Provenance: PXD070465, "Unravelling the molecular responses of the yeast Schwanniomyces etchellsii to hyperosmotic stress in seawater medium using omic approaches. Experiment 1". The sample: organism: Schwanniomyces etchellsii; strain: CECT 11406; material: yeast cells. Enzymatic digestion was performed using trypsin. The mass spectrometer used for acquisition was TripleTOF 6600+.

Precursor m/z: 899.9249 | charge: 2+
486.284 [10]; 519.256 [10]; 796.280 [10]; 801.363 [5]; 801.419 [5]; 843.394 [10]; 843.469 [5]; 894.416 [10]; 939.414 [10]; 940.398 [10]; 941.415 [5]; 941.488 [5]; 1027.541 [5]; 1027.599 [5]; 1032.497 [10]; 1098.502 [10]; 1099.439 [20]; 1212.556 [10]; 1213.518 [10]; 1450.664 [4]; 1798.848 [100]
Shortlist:
1. LPFQTLC[Carbamidomethyl]GDFTNETR: probable
Mods: carbamidomethylation on C7; Formula: C78H119N21O26S; Theoretical neutral mass: 1797.8356 Da; Precursor mass error: -0.2 ppm; Explained intensity: 67%; Order not fixed by the main ion series: P2-Q4, G8-D9, F10-T11, N12-R15
Annotated peaks: 486.284 (b4+); 519.256 (y4+); 843.394 (y14++); 939.414 (y8+); 1032.497 (b9+); 1099.439 (y9+); 1212.556 (y10+); 1798.848 (prec+)